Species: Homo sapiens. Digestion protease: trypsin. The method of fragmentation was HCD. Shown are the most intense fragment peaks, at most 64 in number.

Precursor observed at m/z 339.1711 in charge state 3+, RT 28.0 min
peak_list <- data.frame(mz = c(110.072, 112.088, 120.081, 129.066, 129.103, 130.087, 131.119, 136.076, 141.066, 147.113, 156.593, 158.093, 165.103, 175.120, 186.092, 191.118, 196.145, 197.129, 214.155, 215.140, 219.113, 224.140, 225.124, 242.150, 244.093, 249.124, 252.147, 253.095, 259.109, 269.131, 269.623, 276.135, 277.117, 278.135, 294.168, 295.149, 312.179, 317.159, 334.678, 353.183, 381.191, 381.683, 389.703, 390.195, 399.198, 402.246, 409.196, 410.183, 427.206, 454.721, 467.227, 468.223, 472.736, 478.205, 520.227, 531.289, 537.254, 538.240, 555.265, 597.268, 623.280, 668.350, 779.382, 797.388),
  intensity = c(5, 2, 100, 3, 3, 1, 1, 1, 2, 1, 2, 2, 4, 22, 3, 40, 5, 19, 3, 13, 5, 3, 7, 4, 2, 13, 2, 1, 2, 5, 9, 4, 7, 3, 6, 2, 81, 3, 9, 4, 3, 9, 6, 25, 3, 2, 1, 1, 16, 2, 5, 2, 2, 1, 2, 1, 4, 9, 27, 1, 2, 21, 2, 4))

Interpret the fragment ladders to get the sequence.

Taking the precursor at m/z 339.1711 with its charge of 3+, we get a neutral mass of 1014.491 Da.

The y series is read from the C-terminus and starts from water plus a proton (19.018):
y1 175.120: +156.102 = R
y2 312.179: +137.059 = H
y3 427.206: +115.027 = D
y4 555.265: +128.059 = Q
y5 668.350: +113.085 = L/I
y6 797.388: +129.038 = perhaps E
Going from the last y ion to the whole peptide (MH+): 218.11 = a gap that could be A + F

The steps fix [218.11][129.038]LQDHR, where a mass stands for residues that they leave open. I and L are not distinguished.

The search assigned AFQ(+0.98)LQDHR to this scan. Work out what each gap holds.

218.11 Da is AF, whose residues add up to 218.106.
129.038 Da is Q(+0.98), whose residues add up to 129.043.
The peptide's calculated mass is 1014.488 Da.

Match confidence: secure, 99%
Peak identities: 175.120 is y1, 312.179 is y2, 156.593 is y2++, 427.206 is y3, 555.265 is y4, 278.135 is y4++, 668.350 is y5, 334.678 is y5++, 797.388 is y6, 399.198 is y6++, 472.736 is y7++, 219.113 is b2, 158.093 is y1-NH3, 294.168 is y2-H2O, 295.149 is y2-NH3, 409.196 is y3-H2O, 410.183 is y3-NH3, 537.254 is y4-H2O, 538.240 is y4-NH3, 269.131 is y4-H2O++, 269.623 is y4-NH3++, 779.382 is y6-H2O, 390.195 is y6-H2O++, 191.118 is a2, 214.155 is internal LQ-CO, 242.150 is internal LQ, 244.093 is internal QD, 249.124 is internal FQ(+0.98)-CO, 253.095 is internal DH, 277.117 is internal FQ(+0.98), 110.072 is imm H, 112.088 is imm R-NH3, 120.081 is imm F